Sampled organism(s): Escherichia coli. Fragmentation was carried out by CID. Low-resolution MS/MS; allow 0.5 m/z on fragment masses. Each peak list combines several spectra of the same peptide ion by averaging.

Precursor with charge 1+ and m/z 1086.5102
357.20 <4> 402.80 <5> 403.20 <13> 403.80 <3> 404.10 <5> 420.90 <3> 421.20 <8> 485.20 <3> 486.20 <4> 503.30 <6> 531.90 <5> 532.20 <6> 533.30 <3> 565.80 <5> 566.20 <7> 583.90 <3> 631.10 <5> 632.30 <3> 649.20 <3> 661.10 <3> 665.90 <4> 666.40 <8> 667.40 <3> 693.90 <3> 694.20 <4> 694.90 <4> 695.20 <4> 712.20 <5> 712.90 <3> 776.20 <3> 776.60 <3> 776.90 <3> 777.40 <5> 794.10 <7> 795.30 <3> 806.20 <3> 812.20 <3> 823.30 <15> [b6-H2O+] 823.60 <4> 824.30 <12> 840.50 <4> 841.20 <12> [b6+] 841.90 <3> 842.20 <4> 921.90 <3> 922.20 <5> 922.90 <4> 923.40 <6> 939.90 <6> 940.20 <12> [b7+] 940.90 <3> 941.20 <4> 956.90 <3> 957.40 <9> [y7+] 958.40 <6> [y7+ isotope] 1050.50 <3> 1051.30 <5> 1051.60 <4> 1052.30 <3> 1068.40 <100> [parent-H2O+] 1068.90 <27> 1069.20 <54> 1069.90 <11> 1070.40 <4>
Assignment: EYQYQEVK
Confidence in the match: very strong, 99%
Alternatives: none in contention
Modified residues: none | Share of listed intensity explained: 32% | Cleavages seen: 3 of 7 | Order not shown by the fragments: Y2-E6